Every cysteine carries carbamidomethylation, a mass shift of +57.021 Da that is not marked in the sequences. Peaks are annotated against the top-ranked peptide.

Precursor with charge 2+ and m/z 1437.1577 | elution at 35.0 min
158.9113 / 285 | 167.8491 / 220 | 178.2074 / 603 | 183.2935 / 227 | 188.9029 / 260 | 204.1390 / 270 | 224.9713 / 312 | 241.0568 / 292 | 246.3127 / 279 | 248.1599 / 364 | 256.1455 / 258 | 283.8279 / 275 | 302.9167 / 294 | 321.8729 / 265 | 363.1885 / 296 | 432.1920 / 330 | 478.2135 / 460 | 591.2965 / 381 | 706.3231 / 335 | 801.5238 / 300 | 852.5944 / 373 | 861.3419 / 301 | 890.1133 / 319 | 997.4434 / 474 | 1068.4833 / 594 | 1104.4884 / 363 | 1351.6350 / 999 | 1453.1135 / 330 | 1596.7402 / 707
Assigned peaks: 248.1599 = y2, 363.1885 = y3, 432.1920 = internal GM[Oxidation]NL, 478.2135 = y4, 591.2965 = y5, 706.3231 = y6, 997.4434 = y8, 1068.4833 = y9, 1351.6350 = y12, 1596.7402 = y15
Proposed peptide: VGM[Oxidation]NLESSASEGVSASPSVAYQDIDDTK (90%)
Mods: oxidation on M3 | Mass error: +3.1 ppm | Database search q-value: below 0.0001 | Source protein: Uncharacterized protein (Fjoh_0601, A5FMD1) | Protein's organism: Flavobacterium johnsoniae | Neutral mass: 2872.301 Da | Residues whose order the peaks leave open: V1-V13, S14-S16, P17-V19, Y21-Q22, T27-K28

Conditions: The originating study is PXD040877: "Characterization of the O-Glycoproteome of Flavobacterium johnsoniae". Species of origin: Flavobacterium johnsoniae UW101. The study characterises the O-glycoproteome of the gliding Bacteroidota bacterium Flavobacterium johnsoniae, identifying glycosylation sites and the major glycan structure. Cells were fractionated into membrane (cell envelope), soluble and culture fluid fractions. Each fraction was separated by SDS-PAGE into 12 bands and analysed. Protein cleavage by trypsin. Instrument | Orbitrap Fusion Lumos.